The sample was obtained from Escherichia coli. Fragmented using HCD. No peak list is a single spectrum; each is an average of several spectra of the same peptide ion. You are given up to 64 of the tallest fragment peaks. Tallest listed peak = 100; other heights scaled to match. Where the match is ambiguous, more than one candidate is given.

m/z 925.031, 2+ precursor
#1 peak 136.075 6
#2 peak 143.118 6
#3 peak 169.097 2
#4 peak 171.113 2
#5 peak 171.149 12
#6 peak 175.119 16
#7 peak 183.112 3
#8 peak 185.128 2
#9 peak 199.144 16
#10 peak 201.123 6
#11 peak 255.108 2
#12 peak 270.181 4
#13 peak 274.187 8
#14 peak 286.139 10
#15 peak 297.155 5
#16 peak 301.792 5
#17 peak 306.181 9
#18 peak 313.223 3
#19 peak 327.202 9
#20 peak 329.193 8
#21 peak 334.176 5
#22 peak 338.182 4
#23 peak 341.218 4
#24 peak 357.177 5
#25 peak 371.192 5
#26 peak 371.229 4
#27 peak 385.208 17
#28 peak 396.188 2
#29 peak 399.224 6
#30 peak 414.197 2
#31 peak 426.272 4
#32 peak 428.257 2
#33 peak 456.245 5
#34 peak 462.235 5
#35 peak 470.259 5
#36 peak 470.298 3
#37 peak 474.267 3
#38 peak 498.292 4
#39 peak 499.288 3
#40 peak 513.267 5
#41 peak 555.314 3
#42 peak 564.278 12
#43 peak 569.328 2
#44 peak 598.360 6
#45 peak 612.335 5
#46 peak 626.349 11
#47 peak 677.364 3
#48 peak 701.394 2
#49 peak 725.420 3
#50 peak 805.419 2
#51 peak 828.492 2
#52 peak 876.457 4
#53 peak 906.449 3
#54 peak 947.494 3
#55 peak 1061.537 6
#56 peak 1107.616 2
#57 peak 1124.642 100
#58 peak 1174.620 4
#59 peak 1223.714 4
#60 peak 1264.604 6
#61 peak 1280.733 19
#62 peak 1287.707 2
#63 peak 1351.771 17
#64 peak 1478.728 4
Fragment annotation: y1 +R 175.12, y2 +V 274.19, y4 +AE 474.27, y6 +NI 701.39, y7 +I(me) 828.49, y10 +PAQ 1124.64, y11 +V 1223.71, y12 +G 1280.73, y13 +A 1351.77, b2 +VV 199.14, b3 +A 270.18, b4 +D 385.21, b5 +I 498.29, b6 +A 569.33, b7 +G 626.35, b8 +V 725.42, y10-NH3 1107.62, a2 171.15, a5 470.30, a7 598.36, int(VA-CO) 143.12, int(PA) 169.10, int(VA) 171.11, int(IA) 185.13, int(VAD) 286.14, int(PAQ) 297.16, int(AQI(me)) 327.20, int(IAGV) 341.22, int(DIAG) 357.18, int(ADIA) 371.19, int(VADI) 399.22, int(I(me)NIA) 426.27
Sequence: VVADIAGVPAQI(me)NIAEVR
Conf.: firm, 99%
Modifications: methylation on I12
Chemical formula: C82H141N23O25
Monoisotopic mass: 1848.0469 Da
Intensity explained: 69%
Backbone bonds with an ion: 12 of 17
Source protein: Small ribosomal subunit protein uS3 (rpsC, P0A7V3)
Location: 90-107